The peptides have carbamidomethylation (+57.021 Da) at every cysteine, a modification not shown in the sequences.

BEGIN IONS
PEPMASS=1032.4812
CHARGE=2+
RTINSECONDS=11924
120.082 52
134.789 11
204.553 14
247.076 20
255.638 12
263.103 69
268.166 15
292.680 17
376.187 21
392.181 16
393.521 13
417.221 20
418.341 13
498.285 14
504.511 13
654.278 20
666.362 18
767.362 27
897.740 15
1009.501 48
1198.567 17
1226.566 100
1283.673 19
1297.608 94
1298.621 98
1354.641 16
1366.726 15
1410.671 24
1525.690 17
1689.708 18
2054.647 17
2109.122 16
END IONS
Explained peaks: y11 (1226.57), y12 isotope (1298.62), y12 (1297.61), b2 (263.10), imm. F (120.08), y9 (1009.50), b6 (767.36), y13 (1410.67), b3 (376.19), b5 (654.28), y3 (417.22), y14 (1525.69), internal LYD (392.18)
Best hit: N(deam)FLYDIAGCSGTFTVQNR - fairly high
Molecular formula: C90H134N24O30S
Calculated mass: 2062.9418 Da
Matched intensity: 67%
From protein: GMP synthase [glutamine-hydrolyzing] (GMPS, P49915)
Residues: 205-222
Organism: Homo sapiens
Neutral mass: 2062.948 Da
Order taken from the database: N1-F2, G8-C9, S10-V15, Q16-R18

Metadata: Species: Homo sapiens. Sample conditions: strain: MCF7; material: cell line. The proteins were cleaved with trypsin. Fragmentation used: HCD.